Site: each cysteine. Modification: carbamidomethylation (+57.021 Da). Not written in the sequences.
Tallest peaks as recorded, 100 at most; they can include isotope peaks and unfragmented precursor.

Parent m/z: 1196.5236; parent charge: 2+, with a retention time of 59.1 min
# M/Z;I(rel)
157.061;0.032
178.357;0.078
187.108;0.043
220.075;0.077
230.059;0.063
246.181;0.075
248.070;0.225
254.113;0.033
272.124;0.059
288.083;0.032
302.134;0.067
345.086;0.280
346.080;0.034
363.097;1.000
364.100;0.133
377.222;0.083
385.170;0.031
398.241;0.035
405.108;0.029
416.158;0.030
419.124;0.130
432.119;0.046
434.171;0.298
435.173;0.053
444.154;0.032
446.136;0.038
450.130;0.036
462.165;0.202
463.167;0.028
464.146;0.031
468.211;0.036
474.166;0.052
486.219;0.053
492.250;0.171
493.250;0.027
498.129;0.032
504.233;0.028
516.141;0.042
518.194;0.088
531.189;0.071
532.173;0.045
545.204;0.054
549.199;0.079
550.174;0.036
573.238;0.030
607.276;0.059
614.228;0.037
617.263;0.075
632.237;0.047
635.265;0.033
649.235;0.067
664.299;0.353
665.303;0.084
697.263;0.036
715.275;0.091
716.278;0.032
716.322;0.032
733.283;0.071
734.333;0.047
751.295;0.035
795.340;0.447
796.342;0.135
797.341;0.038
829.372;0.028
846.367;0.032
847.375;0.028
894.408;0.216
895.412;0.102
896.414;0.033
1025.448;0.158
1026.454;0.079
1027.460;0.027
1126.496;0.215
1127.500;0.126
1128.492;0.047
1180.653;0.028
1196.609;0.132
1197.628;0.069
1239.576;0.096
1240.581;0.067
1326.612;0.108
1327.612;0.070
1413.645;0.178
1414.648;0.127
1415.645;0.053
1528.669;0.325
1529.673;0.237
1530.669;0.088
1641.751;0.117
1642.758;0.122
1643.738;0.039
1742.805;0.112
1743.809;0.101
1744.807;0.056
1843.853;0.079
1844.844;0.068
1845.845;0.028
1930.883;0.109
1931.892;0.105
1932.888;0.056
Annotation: y2 246.181; y3 377.222; y4 492.250; y5 607.276; y6 664.299; y7 795.340; y8 894.408; y9 1025.448; y10 1126.496; y11 1239.576; y12 1326.612; y13 1413.645; y14 1528.669; y15 1641.751; y16 1742.805; y17 1843.853; y18 1930.883; b2 248.070; b3 363.097; b4 462.165; b5 549.199; b7 751.295; b2-18 230.059; b3-18 345.086; b4-18 444.154; b5-18 531.189; b6-18 632.237; b7-18 733.283; b8-18 846.367; a2 220.075; a4 434.171; int. VS 187.108; int. GDD 288.083; int. SDV 302.134; int. MGDD 419.124; b3+i 364.100; a4+i 435.173; b4+i 463.167; y4+i 493.250; y6+i 665.303; y7+i 796.342; y7+2i 797.341; b8-18+i 847.375; y8+i 895.412; y8+2i 896.414; y9+i 1026.454; y9+2i 1027.460; y10+i 1127.500; y11+i 1240.581; y12+i 1327.612; y13+i 1414.648; y13+2i 1415.645; y14+i 1529.673; y14+2i 1530.669; y15+i 1642.758; y16+i 1743.809; y16+2i 1744.807; y17+i 1844.844; y17+2i 1845.845; y18+i 1931.892; y18+2i 1932.888
Interpretation: CSDVSTTIDSSLTMVMGDDMVK [secure]
Mods: only the fixed ones
Calculated mass: 2391.0314 Da
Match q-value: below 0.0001
Measured neutral mass: 2391.033 Da

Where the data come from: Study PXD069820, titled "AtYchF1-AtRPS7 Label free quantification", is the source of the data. Sample origin: Arabidopsis thaliana. Recorded for this sample: material: whole seedlings; time: 11 days old. Proteins were subjected to digestion with trypsin. Instrument: Orbitrap Fusion Lumos (fragmentation by HCD).